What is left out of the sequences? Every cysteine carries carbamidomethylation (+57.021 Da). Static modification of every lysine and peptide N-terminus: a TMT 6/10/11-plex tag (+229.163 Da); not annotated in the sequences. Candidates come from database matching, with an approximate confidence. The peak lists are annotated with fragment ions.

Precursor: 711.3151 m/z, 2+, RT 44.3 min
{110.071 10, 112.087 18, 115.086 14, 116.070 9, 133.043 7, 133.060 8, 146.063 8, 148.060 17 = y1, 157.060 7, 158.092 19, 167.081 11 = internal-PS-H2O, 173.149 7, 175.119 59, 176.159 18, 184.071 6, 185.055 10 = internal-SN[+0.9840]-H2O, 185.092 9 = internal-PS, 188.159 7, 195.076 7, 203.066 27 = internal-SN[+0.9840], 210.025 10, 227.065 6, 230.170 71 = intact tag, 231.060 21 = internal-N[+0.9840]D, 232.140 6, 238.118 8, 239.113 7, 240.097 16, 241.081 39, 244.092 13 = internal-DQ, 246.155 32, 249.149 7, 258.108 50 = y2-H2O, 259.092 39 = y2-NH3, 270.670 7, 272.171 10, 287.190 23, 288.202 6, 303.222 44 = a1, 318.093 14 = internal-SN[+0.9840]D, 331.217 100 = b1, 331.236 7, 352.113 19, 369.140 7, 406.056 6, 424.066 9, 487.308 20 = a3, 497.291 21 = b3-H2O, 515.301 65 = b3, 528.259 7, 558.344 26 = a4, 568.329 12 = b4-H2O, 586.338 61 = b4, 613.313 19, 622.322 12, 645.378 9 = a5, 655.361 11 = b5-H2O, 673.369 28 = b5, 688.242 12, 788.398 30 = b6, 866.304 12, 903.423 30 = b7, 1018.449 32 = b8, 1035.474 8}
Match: TPSASN[+0.9840]DDQQE (99%)
Calculated monoisotopic mass: 1420.6157 Da
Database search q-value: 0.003
From protein: Small glutamine-rich tetratricopeptide repeat-containing protein alpha (SGTA, O43765)
Position in protein: 303-313
Observed mass: 1420.616 Da
Residues the ladder does not order: P2-S3

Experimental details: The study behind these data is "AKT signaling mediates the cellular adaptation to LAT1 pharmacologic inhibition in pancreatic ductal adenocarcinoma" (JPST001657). The specimen is from Homo sapiens. The sample was digested using trypsin. The measurements were made on Q Exactive.